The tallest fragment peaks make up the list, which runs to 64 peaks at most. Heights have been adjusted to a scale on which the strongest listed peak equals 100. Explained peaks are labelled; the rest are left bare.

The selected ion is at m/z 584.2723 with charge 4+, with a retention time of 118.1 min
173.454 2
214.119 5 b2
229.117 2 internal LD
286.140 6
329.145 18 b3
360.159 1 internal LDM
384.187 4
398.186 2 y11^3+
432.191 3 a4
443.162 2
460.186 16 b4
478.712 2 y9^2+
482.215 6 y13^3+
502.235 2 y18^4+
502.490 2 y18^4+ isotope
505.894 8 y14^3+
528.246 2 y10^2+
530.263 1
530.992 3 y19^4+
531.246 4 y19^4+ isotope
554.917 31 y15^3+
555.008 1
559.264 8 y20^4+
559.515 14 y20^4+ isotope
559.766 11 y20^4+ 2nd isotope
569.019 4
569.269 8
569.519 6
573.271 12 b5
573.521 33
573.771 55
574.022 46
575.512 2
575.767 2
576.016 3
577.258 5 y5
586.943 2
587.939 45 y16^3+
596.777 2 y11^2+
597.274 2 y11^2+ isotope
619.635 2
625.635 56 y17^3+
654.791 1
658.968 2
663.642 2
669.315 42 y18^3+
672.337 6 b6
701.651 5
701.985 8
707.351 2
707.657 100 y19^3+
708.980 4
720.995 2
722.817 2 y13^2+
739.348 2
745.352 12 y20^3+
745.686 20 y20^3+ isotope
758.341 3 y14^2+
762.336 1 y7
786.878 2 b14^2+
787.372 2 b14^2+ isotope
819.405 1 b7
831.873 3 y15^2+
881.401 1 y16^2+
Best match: (+43.01)-GLDMLVFAHDHVGHGQSEGER
Certainty: fair, 80%

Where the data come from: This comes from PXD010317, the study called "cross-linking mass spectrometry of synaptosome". Species: Mus musculus. Sample details: run type: fraction series; strain: C57BL/6; material: hippocampus; extract: synaptosome fraction; treatment: DSSO cross-linking; fraction: SCX fraction 19. For digestion, trypsin was used. Acquired on LTQ Orbitrap Elite with CID.